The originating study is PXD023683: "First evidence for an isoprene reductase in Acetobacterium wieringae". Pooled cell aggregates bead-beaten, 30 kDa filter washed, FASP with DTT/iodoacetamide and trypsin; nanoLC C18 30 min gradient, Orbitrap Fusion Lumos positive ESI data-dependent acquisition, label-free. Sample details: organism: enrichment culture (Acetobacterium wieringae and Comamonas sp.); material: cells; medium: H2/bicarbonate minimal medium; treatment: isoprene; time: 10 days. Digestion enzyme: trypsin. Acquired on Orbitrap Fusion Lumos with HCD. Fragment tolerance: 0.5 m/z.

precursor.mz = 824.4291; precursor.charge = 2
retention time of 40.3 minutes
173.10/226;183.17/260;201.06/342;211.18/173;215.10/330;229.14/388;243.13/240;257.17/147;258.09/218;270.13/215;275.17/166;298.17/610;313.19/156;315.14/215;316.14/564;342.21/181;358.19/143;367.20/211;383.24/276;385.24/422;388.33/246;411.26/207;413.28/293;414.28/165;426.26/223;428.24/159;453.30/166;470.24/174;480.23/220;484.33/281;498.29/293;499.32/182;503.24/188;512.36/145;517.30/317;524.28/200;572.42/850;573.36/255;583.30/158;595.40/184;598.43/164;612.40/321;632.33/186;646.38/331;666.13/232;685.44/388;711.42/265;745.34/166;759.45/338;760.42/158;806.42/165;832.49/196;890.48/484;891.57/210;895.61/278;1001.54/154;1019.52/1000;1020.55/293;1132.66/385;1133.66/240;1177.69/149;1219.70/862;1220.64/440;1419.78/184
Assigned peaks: 275.17 -> y2, 388.33 -> y3, 517.30 -> y4, 646.38 -> y5, 759.45 -> y6, 890.48 -> y7, 1019.52 -> y8, 1132.66 -> y9, 1219.70 -> y10, 1419.78 -> y12, 229.14 -> b2, 316.14 -> b3, 257.17 -> y2-18, 258.09 -> y2-17, 1001.54 -> y8-18, 211.18 -> b2-18, 298.17 -> b3-18, 411.26 -> b4-18, 498.29 -> b5-18, 201.06 -> a2, 760.42 -> y6 iso1, 891.57 -> y7 iso1, 1020.55 -> y8 iso1, 1133.66 -> y9 iso1, 1220.64 -> y10 iso1
Possible identities:
* IDSLSIEMLEEIQK (confidence 99%)
Monoisotopic mass: 1646.8437 Da; Share of listed intensity explained: 49%; Measured neutral mass: 1646.844 Da; Stretches of unproven order: I1-D2, Q13-K14